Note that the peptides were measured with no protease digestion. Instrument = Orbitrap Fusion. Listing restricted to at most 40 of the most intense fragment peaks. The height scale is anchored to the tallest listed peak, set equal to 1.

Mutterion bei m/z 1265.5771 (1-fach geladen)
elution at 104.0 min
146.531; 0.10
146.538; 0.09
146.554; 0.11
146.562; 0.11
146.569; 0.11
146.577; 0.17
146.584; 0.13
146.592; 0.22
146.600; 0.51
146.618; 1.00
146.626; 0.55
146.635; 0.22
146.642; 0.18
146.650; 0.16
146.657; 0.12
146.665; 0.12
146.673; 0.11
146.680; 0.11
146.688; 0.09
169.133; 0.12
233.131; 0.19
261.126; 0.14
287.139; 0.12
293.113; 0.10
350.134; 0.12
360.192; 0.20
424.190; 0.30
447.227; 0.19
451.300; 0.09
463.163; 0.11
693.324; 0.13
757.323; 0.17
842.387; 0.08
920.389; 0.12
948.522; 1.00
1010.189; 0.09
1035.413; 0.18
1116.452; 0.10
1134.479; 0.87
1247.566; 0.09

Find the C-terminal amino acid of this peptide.
Residue: leucine or isoleucine (L/I).

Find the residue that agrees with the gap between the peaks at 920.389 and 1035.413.
The residue matching the gap of 115.024 is aspartate (D), residue mass 115.027.

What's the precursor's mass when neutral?
1264.570 Da, which is the difference m/z − 1.00728 multiplied by 1.

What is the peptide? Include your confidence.
1. M(+15.99)LYEGFYDVL | 99%

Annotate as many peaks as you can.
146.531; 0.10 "?"
146.538; 0.09 "?"
146.554; 0.11 "?"
146.562; 0.11 "?"
146.569; 0.11 "?"
146.577; 0.17 "?"
146.584; 0.13 "?"
146.592; 0.22 "?"
146.600; 0.51 "?"
146.618; 1.00 "?"
146.626; 0.55 "?"
146.635; 0.22 "?"
146.642; 0.18 "?"
146.650; 0.16 "?"
146.657; 0.12 "?"
146.665; 0.12 "?"
146.673; 0.11 "?"
146.680; 0.11 "?"
146.688; 0.09 "?"
169.133; 0.12 "?"
233.131; 0.19 "a_2"
261.126; 0.14 "b_2"
287.139; 0.12 "?"
293.113; 0.10 "?"
350.134; 0.12 "internal YEG"
360.192; 0.20 "b_3-CH4SO"
424.190; 0.30 "b_3"
447.227; 0.19 "?"
451.300; 0.09 "?"
463.163; 0.11 "?"
693.324; 0.13 "b_6-CH4SO"
757.323; 0.17 "b_6"
842.387; 0.08 "y_7"
920.389; 0.12 "b_7"
948.522; 1.00 "?"
1010.189; 0.09 "?"
1035.413; 0.18 "b_8"
1116.452; 0.10 "?"
1134.479; 0.87 "b_9"
1247.566; 0.09 "p-H2O"

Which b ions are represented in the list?
b2, b3, b6, b7, b8 and b9.